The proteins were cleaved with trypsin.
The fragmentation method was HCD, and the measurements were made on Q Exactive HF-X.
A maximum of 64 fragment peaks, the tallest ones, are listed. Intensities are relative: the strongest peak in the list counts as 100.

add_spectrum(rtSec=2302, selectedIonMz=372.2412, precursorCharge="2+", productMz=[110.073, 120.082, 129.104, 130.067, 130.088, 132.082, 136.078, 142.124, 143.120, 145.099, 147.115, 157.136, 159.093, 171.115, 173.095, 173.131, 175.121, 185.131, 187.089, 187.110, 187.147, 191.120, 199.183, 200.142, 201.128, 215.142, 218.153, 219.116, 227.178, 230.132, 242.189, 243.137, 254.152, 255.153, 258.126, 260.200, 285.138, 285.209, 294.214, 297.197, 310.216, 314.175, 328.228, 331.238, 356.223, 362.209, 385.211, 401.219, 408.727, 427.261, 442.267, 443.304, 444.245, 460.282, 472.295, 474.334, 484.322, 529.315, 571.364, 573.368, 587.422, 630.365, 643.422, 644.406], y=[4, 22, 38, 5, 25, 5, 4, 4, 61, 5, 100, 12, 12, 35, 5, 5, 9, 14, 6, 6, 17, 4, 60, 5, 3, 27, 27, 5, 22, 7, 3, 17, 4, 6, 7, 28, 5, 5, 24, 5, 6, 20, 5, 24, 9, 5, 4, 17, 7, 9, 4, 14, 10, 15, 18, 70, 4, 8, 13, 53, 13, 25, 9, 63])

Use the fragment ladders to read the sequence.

The precursor at m/z 372.2412, charge 2+, has a neutral mass of 742.468 Da.

y series read C-terminus first; origin at water plus a proton (19.018):
y1 147.115: +128.097 = K
y2 218.153: +71.038 = A
y3 331.238: +113.085 = L/I
y4 460.282: +129.044 = E
y5 573.368: +113.086 = L/I
y6 644.406: +71.038 = A
Gap between the last y ion and the whole peptide (MH+): 99.07 = V

The match is VALEIAK (calculated mass 742.459 Da). The ladders do not distinguish L from I.

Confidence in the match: secure, 99%
Labelled peaks: {"y_1": 147.115, "y_2": 218.153, "y_3": 331.238, "y_4": 460.282, "y_5": 573.368, "y_6": 644.406, "b_2": 171.115, "y_1-H2O": 129.104, "y_1-NH3": 130.088, "y_2-H2O": 200.142, "y_2-NH3": 201.128, "y_4-H2O": 442.267, "a_2": 143.120, "internal ALE": 314.175, "internal LEI": 356.223, "internal ALEI": 427.261}